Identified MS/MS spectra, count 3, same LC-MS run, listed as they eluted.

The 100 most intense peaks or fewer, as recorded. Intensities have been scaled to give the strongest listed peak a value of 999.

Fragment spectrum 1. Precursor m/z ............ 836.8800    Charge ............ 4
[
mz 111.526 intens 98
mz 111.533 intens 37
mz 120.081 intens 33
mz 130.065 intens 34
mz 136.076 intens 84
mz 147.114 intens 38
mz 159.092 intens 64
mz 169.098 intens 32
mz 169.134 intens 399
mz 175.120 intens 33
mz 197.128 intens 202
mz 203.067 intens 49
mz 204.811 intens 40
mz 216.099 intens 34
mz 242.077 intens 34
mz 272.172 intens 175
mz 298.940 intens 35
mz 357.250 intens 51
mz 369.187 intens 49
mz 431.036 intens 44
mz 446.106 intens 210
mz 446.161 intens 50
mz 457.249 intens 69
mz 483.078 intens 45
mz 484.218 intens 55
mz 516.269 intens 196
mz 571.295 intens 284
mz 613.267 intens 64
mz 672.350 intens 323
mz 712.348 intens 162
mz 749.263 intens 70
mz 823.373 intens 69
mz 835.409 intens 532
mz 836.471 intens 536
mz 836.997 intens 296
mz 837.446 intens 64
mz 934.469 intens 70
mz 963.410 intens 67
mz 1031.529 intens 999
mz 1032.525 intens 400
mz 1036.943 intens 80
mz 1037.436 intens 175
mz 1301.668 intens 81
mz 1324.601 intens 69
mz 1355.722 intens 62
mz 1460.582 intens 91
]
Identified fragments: 136.076 = imm. Y, 159.092 = imm. W, 169.098 = internal-PA, 169.134 = internal-VP-CO, 175.120 = y1, 197.128 = internal-VP, 203.067 = b2, 216.099 = internal-SQ, 272.172 = y2, 369.187 = y3-NH3, 457.249 = y4, 484.218 = internal-PAWE, 516.269 = y9++, 571.295 = y5, 613.267 = internal-PAWEE, 672.350 = y6, 712.348 = internal-PTYHNV, 749.263 = b7, 934.469 = y8, 963.410 = b17-H2O++, 1031.529 = y9, 1032.525 = y9 13C, 1036.943 = b18++, 1037.436 = b18++ 13C, 1460.582 = b13
Candidates:
1. SDSDSQEPTYHNVPAWEELQPVYTNANPR | 90%
Mass error: -3.3 ppm
Species: Homo sapiens

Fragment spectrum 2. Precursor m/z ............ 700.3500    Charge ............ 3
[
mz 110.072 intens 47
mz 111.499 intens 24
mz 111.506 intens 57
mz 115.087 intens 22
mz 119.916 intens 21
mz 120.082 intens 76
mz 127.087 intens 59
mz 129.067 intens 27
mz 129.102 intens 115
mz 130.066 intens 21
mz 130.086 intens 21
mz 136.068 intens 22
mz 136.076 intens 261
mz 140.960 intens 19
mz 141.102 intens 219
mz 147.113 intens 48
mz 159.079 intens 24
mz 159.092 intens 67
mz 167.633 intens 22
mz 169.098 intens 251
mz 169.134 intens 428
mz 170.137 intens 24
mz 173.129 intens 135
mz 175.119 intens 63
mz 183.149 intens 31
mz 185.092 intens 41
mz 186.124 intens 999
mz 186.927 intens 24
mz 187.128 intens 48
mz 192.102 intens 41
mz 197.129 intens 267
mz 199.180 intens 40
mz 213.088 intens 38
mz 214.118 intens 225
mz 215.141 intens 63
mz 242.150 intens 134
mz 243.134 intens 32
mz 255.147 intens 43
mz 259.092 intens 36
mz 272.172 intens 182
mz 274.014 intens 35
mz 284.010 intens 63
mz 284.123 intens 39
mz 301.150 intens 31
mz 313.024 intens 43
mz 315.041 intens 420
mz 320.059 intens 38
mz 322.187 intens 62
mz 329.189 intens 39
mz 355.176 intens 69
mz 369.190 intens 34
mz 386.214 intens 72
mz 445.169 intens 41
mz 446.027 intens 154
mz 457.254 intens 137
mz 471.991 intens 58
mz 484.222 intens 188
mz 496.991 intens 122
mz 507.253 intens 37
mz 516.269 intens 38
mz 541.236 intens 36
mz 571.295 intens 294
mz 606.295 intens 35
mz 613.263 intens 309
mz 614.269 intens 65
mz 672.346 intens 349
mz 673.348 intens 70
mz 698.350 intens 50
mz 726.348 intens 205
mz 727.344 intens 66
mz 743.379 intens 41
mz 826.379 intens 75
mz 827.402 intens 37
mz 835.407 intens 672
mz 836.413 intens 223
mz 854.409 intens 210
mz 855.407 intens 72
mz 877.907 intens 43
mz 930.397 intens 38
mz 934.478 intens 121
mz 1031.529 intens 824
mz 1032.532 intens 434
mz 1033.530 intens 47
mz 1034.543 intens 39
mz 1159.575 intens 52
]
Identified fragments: 136.076 = imm. Y, 141.102 = internal-PA-CO, 159.092 = imm. W, 169.098 = internal-PA, 169.134 = internal-VP-CO, 170.137 = internal-VP-CO 13C, 175.119 = y1, 186.124 = a2, 187.128 = a2 13C, 197.129 = internal-VP, 214.118 = b2, 215.141 = internal-EL-CO, 242.150 = internal-LQ, 243.134 = internal-EL, 255.147 = y2-NH3, 259.092 = internal-EE, 272.172 = y2, 355.176 = internal-PAW, 369.190 = y3-NH3, 386.214 = y3, 445.169 = internal-WEE, 457.254 = y4, 484.222 = internal-PAWE, 516.269 = y9++, 571.295 = y5, 613.263 = internal-PAWEE, 614.269 = internal-PAWEE 13C, 672.346 = y6, 673.348 = y6 13C, 726.348 = internal-PAWEEL, 727.344 = internal-PAWEEL 13C, 826.379 = b7, 835.407 = y7, 836.413 = y7 13C, 934.478 = y8, 1031.529 = y9, 1032.532 = y9 13C, 1033.530 = y9 13C2, 1159.575 = y10
Candidates:
1. NVPAWEELQPVYTNANPR via the M+1 peak | 90%
Species: Homo sapiens

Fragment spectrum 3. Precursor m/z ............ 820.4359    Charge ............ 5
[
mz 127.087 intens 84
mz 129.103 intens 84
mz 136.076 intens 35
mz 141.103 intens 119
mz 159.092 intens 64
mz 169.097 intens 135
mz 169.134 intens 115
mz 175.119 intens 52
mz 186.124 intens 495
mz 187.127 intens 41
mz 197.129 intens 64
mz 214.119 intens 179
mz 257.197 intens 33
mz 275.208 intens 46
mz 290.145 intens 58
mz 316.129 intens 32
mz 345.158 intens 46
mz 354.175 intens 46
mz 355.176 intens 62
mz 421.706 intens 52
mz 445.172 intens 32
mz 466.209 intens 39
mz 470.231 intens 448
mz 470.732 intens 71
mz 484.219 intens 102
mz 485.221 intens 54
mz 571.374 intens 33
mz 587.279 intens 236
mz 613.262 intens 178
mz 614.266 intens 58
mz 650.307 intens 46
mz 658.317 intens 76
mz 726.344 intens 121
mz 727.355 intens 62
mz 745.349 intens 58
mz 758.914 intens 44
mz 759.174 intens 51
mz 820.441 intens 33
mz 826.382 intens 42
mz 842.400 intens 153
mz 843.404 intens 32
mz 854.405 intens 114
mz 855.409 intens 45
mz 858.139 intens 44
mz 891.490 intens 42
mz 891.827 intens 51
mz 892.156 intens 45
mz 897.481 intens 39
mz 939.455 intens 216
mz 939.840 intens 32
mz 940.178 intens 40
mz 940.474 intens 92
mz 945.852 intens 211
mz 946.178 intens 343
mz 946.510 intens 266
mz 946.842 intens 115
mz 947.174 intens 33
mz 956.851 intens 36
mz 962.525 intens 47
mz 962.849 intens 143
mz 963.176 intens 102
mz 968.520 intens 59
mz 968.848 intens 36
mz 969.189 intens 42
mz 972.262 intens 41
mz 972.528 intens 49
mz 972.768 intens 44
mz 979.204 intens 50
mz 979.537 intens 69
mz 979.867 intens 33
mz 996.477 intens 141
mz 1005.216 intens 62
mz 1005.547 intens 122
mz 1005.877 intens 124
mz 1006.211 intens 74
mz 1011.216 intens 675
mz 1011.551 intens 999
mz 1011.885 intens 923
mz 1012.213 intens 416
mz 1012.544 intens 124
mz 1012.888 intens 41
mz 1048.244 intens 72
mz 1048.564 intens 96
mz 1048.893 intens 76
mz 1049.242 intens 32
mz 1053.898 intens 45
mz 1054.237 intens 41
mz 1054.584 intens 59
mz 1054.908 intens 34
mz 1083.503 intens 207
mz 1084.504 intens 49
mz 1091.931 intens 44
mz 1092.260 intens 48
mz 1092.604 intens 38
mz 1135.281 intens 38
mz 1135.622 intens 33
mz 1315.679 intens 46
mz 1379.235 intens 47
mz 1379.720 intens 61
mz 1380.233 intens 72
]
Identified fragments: 129.103 = y1-H2O, 136.076 = imm. Y, 159.092 = imm. W, 186.124 = a2, 187.127 = a2 13C, 214.119 = b2, 257.197 = y2-H2O, 275.208 = y2, 355.176 = internal-PAW, 445.172 = internal-WEE, 484.219 = internal-PAWE, 485.221 = internal-PAWE 13C, 571.374 = y9++, 613.262 = internal-PAWEE, 614.266 = internal-PAWEE 13C, 726.344 = internal-PAWEEL, 820.441 = prec^5, 826.382 = b7, 891.490 = y23+++, 891.827 = y23+++ 13C, 892.156 = y23+++ 13C2, 939.455 = b8, 945.852 = y24+++, 946.178 = y24+++ 13C, 946.510 = y24+++ 13C2, 946.842 = y24+++ 13C3, 1011.216 = y26+++, 1011.551 = y26+++ 13C, 1011.885 = y26+++ 13C2, 1012.213 = y26+++ 13C3, 1053.898 = y27+++, 1054.237 = y27+++ 13C
Candidates:
1. NVPAWEELQPVYTNANPRGENVVYSEVRIIQEKKK | 90%
Mass error: +2.4 ppm
Species: Homo sapiens

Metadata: The sample was obtained from Homo sapiens. The fragmentation method was HCD.